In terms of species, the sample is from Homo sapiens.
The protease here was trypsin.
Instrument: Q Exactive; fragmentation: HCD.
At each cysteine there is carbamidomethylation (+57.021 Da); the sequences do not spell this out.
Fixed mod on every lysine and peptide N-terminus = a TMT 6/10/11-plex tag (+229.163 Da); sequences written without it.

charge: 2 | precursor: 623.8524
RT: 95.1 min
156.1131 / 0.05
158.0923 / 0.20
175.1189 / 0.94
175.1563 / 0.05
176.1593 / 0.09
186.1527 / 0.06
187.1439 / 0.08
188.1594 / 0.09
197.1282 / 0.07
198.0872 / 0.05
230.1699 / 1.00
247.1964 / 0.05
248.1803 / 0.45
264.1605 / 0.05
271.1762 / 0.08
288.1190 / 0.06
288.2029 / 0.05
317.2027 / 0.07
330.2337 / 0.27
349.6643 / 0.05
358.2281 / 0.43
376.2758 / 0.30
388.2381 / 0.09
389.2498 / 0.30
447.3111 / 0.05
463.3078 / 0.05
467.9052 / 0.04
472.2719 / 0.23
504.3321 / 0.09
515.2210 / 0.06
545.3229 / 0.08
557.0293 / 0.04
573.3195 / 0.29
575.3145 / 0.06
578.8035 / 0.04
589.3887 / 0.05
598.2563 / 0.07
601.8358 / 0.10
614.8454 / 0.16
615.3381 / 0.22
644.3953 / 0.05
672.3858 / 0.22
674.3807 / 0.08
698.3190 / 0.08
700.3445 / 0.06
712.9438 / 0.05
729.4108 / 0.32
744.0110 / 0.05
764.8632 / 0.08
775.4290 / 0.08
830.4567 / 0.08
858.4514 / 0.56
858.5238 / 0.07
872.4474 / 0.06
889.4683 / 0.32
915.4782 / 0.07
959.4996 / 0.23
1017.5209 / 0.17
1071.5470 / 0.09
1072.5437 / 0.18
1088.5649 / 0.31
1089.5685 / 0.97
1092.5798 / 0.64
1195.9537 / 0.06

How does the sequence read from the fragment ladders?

At charge 2+, a precursor m/z of 623.8524 gives a neutral mass of 1245.690 Da.

y fragments, read from the C-terminus, starting with one water and one proton (19.018):
y1 175.1189: +156.1011 = R
y2 288.2029: +113.0840 = L/I
y3 389.2498: +101.0469 = T
y ion 575.3145: +186.0647 = a gap (could be W, or A + D, or E + G, in either order)
y ion 674.3807: +99.0662 = V
y ion 775.4290: +101.0483 = T
y ion 889.4683: +114.0393 = N
Delta (MH+ - last y): 357.23 = Q with the terminal +229.16

From the N-terminus, the b series, with one proton (1.007) as its origin:
b1 358.2281: +357.2208 = Q with the terminal +229.16
b2 472.2719: +114.0438 = N
b3 573.3195: +101.0476 = T
b4 672.3858: +99.0663 = V
b5 729.4108: +57.0250 = G
b6 858.4514: +129.0406 = E
b7 959.4996: +101.0482 = T
Gap from the last b ion to MH+ - H2O: 269.19 = a gap (could be L/I + R, in either order)

The peptide assignment is QNTVGETLR, for which the calculated mass is 1245.688 Da. The masses do not tell L from I, so that choice is not read from the ladders.

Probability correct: 0.99
Interpreted peaks:
230.1699	cleaved tag
175.1189	y1+
858.4514	b6+
358.2281	b1+
729.4108	b5+
889.4683	y8+
389.2498	y3+
573.3195	b3+
330.2337	a1+
472.2719	b2+
959.4996	b7+
615.3381	precursor-NH3++
672.3858	b4+
158.0923	y1-NH3+
614.8454	precursor-H2O++
674.3807	y6+
545.3229	a3+
830.4567	a6+
775.4290	y7+
271.1762	y2-NH3+
575.3145	y5+
872.4474	y8-NH3+
288.1190	internal GET
288.2029	y2+
644.3953	a4+